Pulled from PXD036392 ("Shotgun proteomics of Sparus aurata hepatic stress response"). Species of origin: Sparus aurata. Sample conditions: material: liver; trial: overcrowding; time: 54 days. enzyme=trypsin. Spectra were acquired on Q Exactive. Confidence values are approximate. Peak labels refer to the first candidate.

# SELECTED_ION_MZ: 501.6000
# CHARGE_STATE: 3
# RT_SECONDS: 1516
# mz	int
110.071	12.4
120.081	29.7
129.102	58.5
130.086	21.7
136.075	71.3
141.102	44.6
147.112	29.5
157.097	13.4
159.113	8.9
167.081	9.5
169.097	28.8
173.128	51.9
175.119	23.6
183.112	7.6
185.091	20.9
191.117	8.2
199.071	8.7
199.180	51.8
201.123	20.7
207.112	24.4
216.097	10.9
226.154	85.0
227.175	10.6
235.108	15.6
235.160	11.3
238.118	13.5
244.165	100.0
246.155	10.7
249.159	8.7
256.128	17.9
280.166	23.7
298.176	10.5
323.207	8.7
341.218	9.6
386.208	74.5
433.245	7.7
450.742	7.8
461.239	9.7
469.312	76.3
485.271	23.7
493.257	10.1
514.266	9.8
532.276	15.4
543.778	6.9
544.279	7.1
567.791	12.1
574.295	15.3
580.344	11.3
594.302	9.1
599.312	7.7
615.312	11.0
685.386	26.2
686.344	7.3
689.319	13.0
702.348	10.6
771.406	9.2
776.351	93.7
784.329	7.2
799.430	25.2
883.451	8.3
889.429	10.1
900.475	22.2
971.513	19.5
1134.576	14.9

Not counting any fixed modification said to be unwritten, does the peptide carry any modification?
No modification to report.

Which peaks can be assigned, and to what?
147.112 (y1 +K) | 244.165 (y2 +P) | 469.312 (y4 +PK) | 235.160 (y4^2+) | 685.386 (y6 +SE) | 799.430 (y7 +N) | 900.475 (y8 +T) | 450.742 (y8^2+) | 971.513 (y9 +A) | 1134.576 (y10 +Y) | 567.791 (y10^2+) | 169.097 (b2 +AP) | 256.128 (b3 +S) | 532.276 (b5 +IY) | 129.102 (y1-H2O) | 130.086 (y1-NH3) | 226.154 (y2-H2O) | 580.344 (y5-H2O) | 883.451 (y8-NH3) | 238.118 (b3-H2O) | 514.266 (b5-H2O) | 686.344 (b7-H2O) | 141.102 (a2) | 157.097 (int PS-CO) | 167.081 (int PS-H2O) | 173.128 (int SI-CO) | 183.112 (int SI-H2O) | 185.091 (int PS) | 201.123 (int SI) | 207.112 (int YA-CO) | 216.097 (int TN) | 235.108 (int YA) | 280.166 (int PSI-H2O) | 298.176 (int PSI) | 323.207 (int PKP) | 461.239 (int PSIY) | 136.075 (Y immonium)

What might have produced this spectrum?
{"APSIYATNSEPKPK": "very strong"}

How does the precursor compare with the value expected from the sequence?
The expected m/z is 501.5998, making the error +0.3 ppm.

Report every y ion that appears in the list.
y1, y2, y4, y6, y7, y8, y9 and y10.

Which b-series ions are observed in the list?
b2, b3 and b5.

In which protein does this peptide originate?
Cordon-bleu WH2 repeat protein like 1 (COBLL1, A0A671XJD6), residues 678 to 691.